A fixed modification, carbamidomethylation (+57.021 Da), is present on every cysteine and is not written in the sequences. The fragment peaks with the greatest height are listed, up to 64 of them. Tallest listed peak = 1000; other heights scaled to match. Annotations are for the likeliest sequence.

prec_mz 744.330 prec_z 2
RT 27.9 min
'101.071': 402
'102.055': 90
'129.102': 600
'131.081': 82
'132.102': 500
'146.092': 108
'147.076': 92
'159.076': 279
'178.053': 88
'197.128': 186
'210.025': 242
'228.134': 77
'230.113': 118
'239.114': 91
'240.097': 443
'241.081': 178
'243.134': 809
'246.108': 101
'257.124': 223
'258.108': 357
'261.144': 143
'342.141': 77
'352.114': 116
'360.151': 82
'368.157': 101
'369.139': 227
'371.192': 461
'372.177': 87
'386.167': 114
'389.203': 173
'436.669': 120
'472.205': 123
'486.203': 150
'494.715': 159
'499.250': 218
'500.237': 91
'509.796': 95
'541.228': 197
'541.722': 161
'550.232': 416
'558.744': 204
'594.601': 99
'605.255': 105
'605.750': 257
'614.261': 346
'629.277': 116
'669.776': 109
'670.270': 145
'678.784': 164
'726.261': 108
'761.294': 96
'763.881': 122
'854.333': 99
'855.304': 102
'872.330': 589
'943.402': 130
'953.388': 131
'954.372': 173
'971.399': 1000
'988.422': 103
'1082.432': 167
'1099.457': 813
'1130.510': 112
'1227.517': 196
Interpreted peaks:
132.102 → y1 +L
261.144 → y2 +E
389.203 → y3 +Q
159.076 → b2 +TG
246.108 → b3 +S
360.151 → b4 +N
872.330 → b8
436.669 → b8++
971.399 → b9 +V
486.203 → b9++
1099.457 → b10 +Q
550.232 → b10++
1227.517 → b11 +Q
614.261 → b11++
678.784 → b12++ +E
243.134 → y2-H2O
371.192 → y3-H2O
372.177 → y3-NH3
499.250 → y4-H2O
500.237 → y4-NH3
342.141 → b4-H2O
726.261 → b7-H2O
855.304 → b8-NH3
953.388 → b9-H2O
954.372 → b9-NH3
1082.432 → b10-NH3
541.228 → b10-H2O++
541.722 → b10-NH3++
605.255 → b11-H2O++
605.750 → b11-NH3++
669.776 → b12-H2O++
670.270 → b12-NH3++
131.081 → a2
943.402 → a9
228.134 → internal QV
230.113 → internal QE-CO
240.097 → internal QE-H2O
257.124 → internal QQ
258.108 → internal QE
368.157 → internal QQE-H2O
386.167 → internal QQE
101.071 → immonium Q
102.055 → immonium E
Proposed sequence: TGSNCSHQVQQEL
How sure: confident
Mods: only the fixed ones
Elemental formula: C58H94N20O24S
Monoisotopic mass: 1486.6471 Da
Share of listed intensity explained: 77%
Backbone bonds with an ion: 8 of 12
From protein: Mitofusin-2 (MFN2, O95140)
Residues: 680-692
Organism: Homo sapiens
Precursor neutral mass: 1486.645 Da
Residues whose order the peaks leave open: T1-G2, C5-Q8

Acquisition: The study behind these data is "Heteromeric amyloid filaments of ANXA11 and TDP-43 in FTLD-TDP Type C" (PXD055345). Species of origin: Homo sapiens. Recorded for this sample: material: prefrontal cortex, sarkosyl-insoluble filament extract; clinical group: FTLD-TDP type C; extract: sarkosyl-insoluble, chymotrypsin digest; fraction: 1. Proteolytic enzyme: chymotrypsin. Data were collected with HCD fragmentation on Q Exactive Plus.